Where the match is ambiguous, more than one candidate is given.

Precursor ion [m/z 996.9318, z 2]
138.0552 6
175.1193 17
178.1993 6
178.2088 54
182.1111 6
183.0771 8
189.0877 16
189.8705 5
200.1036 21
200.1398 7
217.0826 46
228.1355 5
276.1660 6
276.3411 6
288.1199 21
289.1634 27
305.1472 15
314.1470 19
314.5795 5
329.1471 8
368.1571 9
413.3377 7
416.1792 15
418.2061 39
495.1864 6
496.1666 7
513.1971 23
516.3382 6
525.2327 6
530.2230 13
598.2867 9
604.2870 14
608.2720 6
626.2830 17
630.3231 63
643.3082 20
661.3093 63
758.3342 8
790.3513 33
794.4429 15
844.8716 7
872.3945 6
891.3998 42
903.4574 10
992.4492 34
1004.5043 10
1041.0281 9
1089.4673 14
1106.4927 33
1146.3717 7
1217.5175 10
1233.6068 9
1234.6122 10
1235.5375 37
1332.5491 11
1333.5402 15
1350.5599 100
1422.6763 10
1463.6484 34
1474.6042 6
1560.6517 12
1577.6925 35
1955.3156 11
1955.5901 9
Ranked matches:
1) SEAQNLDENTTEGWENR (secure, 99%)
PTMs: none
Molecular formula: C80H121N25O35
Theoretical neutral mass: 1991.8457 Da
Precursor mass error: +1.7 ppm
Backbone bonds with an ion: 15 of 16
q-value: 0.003
Species: Homo sapiens
Specificity: one end was not made by the enzyme
Peak assignments: 175.1193 y1; 189.0877 a2; 200.1036 int AQ; 200.1398 int NL-CO; 217.0826 b2; 228.1355 int NL; 288.1199 b3; 289.1634 y2; 314.1470 int AQN; 329.1471 int EAQ; 416.1792 b4; 418.2061 y3; 513.1971 b5-NH3; 530.2230 b5; 604.2870 y4; 626.2830 b6-NH3; 643.3082 b6; 661.3093 y5; 758.3342 b7; 790.3513 y6; 844.8716 y14-NH3++; 891.3998 y7; 992.4492 y8; 1089.4673 y9-NH3; 1106.4927 y9; 1217.5175 y10-H2O; 1235.5375 y10; 1333.5402 y11-NH3; 1350.5599 y11; 1463.6484 y12; 1560.6517 y13-NH3; 1577.6925 y13

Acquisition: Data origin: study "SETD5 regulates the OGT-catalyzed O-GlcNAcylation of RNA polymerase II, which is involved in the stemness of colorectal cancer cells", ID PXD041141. Sample from Homo sapiens. Recorded for this sample: material: cells; genotype: overexpression of Flag-tagged SETD5 and OGT; treatment: Thiamet-G (OGA inhibitor); extract: anti-FLAG immunoprecipitation, SETD5 gel band in-gel tryptic digest. Proteolysis was carried out with trypsin. Acquisition details: instrument Orbitrap Fusion Lumos, fragmentation HCD.